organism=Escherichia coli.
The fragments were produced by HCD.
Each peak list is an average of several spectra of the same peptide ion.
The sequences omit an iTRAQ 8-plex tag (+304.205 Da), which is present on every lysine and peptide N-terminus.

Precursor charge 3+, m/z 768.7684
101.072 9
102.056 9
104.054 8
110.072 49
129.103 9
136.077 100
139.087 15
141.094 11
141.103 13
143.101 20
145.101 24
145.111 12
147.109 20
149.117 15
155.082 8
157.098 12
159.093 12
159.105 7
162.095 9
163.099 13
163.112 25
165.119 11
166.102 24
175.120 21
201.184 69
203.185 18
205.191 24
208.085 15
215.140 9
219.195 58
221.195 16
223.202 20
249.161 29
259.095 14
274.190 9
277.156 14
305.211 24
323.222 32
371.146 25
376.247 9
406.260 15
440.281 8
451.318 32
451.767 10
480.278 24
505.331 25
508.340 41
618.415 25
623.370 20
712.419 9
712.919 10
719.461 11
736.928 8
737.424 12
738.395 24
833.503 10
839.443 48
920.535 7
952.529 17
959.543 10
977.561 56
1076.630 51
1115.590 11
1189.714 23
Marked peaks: 451.318 -> y1, 508.340 -> y2, 623.370 -> y3, 738.395 -> y4, 839.443 -> y5, 952.529 -> y6, 1115.590 -> y7, 406.260 -> b1, 505.331 -> b2, 618.415 -> b3, 719.461 -> b4, 833.503 -> b5, 920.535 -> b6, 977.561 -> b7, 1076.630 -> b8, 1189.714 -> b9, 959.543 -> b7-H2O, 136.077 -> imm Y, 305.211 -> intact tag
Shortlist:
1) TVLTNSGVLYITDDGK, near certain, 99%
Source protein: Thiol:disulfide interchange protein DsbC (dsbC, P0AEG6)
Protein positions: 49-64
Protein's organism: Escherichia coli
Residues whose order the peaks leave open: none